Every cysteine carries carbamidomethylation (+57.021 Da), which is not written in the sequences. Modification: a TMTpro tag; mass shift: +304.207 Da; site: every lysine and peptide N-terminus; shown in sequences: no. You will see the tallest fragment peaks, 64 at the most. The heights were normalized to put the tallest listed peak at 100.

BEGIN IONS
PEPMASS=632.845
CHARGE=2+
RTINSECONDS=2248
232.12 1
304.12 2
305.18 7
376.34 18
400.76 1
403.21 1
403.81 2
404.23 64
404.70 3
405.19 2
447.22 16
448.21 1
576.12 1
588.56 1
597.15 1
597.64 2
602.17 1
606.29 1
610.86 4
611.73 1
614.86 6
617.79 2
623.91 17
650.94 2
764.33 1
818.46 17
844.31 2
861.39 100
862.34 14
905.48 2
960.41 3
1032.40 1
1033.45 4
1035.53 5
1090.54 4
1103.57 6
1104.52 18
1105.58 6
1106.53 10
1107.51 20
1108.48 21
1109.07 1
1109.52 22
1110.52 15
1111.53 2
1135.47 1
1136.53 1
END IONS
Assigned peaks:
232.12,y2
376.34,a1
404.23,b1
447.22,y4
448.21,y4 isotope
623.91,parent-H2O++
818.46,b5
861.39,y8
862.34,y8 isotope
905.48,b6
1033.45,b7
1090.54,b8
Shortlist:
1) VPSTESQGR: confident
Chemical formula: C46[13C]7H90N14[15N]2O19
Explained intensity: 60%
Bonds covered: 5 of 8
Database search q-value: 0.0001
Protein: Peptide chain release factor 1 (prfA, A0A291QG51)
Position in protein: 190-198
Protein's organism: Streptomyces formicae
Neutral mass: 1263.675 Da

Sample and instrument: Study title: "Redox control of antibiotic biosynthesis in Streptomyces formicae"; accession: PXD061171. The sample was sourced from Streptomyces formicae. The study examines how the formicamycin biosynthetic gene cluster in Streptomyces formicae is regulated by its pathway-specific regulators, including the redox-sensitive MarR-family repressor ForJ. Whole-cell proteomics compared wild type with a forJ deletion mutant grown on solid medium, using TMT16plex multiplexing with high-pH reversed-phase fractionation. Experimental condition: material: whole-cell biomass; medium: SFM agar; time: 5 days growth. Protease used: trypsin. The peptide ions were fragmented by CID; the mass spectrometer was Orbitrap Eclipse. Fragments were measured at unit resolution, so match them within 0.5 m/z.